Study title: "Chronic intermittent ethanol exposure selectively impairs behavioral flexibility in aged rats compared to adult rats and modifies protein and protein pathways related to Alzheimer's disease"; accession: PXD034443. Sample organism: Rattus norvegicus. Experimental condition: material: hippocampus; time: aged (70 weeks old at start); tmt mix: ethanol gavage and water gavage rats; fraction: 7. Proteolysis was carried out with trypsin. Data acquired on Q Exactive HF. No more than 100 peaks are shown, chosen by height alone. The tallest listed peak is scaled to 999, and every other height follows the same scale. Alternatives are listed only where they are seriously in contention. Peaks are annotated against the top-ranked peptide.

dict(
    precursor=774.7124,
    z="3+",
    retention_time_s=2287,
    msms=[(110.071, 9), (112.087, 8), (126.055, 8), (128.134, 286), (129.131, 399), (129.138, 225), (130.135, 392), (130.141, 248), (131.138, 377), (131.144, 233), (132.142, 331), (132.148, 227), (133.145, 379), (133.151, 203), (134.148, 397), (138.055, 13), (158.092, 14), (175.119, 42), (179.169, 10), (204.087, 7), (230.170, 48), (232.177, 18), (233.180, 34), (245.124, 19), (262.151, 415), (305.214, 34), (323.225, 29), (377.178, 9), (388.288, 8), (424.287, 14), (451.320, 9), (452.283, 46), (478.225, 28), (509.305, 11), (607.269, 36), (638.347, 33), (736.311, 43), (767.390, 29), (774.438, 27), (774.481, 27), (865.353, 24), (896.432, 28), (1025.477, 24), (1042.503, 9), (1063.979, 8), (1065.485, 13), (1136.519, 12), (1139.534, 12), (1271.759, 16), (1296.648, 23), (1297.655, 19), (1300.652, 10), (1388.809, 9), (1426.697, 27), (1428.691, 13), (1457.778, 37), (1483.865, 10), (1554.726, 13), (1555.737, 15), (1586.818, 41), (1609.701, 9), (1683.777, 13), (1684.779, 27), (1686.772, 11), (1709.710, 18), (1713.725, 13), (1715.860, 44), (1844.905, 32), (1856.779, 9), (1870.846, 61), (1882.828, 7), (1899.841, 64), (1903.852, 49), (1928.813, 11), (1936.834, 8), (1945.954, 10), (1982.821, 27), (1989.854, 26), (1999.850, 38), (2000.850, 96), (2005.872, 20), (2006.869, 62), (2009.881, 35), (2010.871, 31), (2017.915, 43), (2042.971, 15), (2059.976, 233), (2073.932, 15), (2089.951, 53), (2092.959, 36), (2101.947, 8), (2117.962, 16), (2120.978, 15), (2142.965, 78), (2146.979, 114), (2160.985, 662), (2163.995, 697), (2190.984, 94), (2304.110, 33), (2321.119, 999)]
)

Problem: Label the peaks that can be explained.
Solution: 262.151: y(2); 129.131: tag reporter; 134.148: tag reporter; 130.135: tag reporter; 133.145: tag reporter; 131.138: tag reporter; 132.142: tag reporter; 128.134: tag reporter; 130.141: tag reporter; 131.144: tag reporter; 132.148: tag reporter; 129.138: tag reporter; 133.151: tag reporter; 1870.846: y(13); 452.283: b(1); 1715.860: b(9); 736.311: y(6); 175.119: y(1); 1586.818: b(8); 1457.778: b(7); 607.269: y(5); 305.214: tag ion; 638.347: b(3); 1844.905: b(10); 767.390: b(4); 896.432: b(5); 478.225: y(4); 1426.697: y(9); 1684.779: y(11); 865.353: y(7); 1025.477: b(6); 245.124: y(2)-17; 1555.737: y(10); 2042.971: b(12)-18; 158.092: y(1)-17; 424.287: a(1); 509.305: b(2); 1945.954: b(11); 377.178: y(3); 112.087: R-17 immonium

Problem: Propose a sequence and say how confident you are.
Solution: [TMTpro]-FGEEEEK[TMTpro]EEETDSR - 0.99

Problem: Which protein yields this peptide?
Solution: Nesprin-2 (Syne2, A0A8I5ZNW6), residues 6814 to 6827; the same sequence is also encoded elsewhere (other genes: 1).

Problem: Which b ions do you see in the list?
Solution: b1, b2, b3, b4, b5, b6, b7, b8, b9, b10 and b11.

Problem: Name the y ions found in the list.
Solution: y1, y2, y3, y4, y5, y6, y7, y9, y10, y11 and y13.

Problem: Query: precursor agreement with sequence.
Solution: m/z calculated: 774.7125. Resulting error: -0.1 ppm.